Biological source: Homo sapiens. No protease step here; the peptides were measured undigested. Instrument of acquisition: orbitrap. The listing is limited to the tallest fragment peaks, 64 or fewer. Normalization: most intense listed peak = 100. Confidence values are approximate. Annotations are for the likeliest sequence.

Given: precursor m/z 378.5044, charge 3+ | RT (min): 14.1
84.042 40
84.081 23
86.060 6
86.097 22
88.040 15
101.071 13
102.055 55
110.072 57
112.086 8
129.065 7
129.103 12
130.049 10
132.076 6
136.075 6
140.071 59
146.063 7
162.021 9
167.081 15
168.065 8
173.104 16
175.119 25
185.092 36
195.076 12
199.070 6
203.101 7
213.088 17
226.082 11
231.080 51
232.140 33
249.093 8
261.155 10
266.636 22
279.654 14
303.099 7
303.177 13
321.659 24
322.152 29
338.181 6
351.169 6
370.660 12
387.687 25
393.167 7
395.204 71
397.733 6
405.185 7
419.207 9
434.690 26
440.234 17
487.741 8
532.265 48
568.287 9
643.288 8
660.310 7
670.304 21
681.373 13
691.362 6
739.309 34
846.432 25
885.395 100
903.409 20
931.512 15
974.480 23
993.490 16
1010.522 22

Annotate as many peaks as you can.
[(175.119, "y1 +R"), (232.140, "y2 +G"), (395.204, "y3 +Y"), (532.265, "y4 +H"), (266.636, "y4++"), (387.687, "y6++ +NQ"), (903.409, "y7 +E"), (739.309, "b6"), (322.152, "y5-NH3++"), (885.395, "y7-H2O"), (213.088, "b2-H2O"), (102.055, "a1"), (203.101, "a2"), (101.071, "immonium Q"), (110.072, "immonium H"), (112.086, "immonium R-NH3"), (136.075, "immonium Y")]

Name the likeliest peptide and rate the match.
ETENQHYGR
Confidence: confident
Other contenders: none in contention

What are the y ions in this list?
y1, y2, y3, y4, y6 and y7.

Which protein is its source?
Inositol polyphosphate multikinase (IPMK, Q8NFU5), residues 192 to 200.

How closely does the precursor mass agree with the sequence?
Taking 378.5039 as the calculated m/z, the error equals +1.4 ppm.